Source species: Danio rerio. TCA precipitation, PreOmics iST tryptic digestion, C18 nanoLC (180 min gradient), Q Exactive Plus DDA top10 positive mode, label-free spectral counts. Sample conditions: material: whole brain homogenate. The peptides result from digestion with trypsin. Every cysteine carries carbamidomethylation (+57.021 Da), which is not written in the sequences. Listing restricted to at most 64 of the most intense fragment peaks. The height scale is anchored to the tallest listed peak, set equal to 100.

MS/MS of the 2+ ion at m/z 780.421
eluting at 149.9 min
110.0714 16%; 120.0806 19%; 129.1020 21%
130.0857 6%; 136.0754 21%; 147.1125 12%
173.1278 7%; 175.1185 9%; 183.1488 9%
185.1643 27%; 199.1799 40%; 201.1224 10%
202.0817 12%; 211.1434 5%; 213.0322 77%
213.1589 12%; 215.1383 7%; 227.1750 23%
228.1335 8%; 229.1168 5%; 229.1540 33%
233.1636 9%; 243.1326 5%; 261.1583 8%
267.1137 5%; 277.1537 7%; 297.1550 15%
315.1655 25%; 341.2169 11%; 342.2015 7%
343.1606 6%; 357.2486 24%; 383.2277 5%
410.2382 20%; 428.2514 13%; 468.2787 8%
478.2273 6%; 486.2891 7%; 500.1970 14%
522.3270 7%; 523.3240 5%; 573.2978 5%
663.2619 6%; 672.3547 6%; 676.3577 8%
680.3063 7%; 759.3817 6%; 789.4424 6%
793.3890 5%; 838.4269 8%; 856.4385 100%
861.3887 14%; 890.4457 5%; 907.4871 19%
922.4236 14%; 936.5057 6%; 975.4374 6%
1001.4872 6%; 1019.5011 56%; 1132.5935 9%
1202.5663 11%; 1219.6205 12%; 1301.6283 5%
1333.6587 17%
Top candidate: LINSLYPSGEEPIK, probability 0.99
Mods: none; Chemical formula: C71H114N16O23; Calculated mass: 1558.8243 Da; Intensity explained: 60%; Bonds covered: 10 of 13; Species: Danio rerio; Neutral mass: 1558.827 Da
Peak identities:
| m/z | ion |
|---|---|
| 856.44 | y8 |
| 1019.50 | y9 |
| 199.18 | a2 |
| 315.17 | int(INS) |
| 357.25 | y3 |
| 227.18 | b2 |
| 136.08 | imm. Y |
| 129.10 | y1-H2O |
| 410.24 | b4-H2O |
| 1333.66 | y12 |
| 297.16 | int(INS-H2O) |
| 500.20 | int(PSGEE) |
| 428.25 | b4 |
| 202.08 | int(NS) |
| 147.11 | y1 |
| 1219.62 | y11 |
| 341.22 | b3 |
| 201.12 | int(SL) |
| 1132.59 | y10 |
| 183.15 | int(PI-CO) |
| 228.13 | int(IN) |
| 838.43 | y8-H2O |
| 468.28 | y4-H2O |
| 173.13 | int(SL-CO) |
| 277.15 | int(LY) |
| 486.29 | y4 |
| 130.09 | y1-NH3 |
| 1001.49 | y9-H2O |
| 672.35 | y6 |
| 478.23 | int(NSLY) |
| 759.38 | y7 |
| 211.14 | int(PI) |
| 523.32 | b5-H2O |
Looks chimeric with: IFVGGLNPETTEER (2+, m/z 781.40): y1 175.12, b2 261.16, y7 861.39, y8 975.44, y11 1202.57, y12 1301.63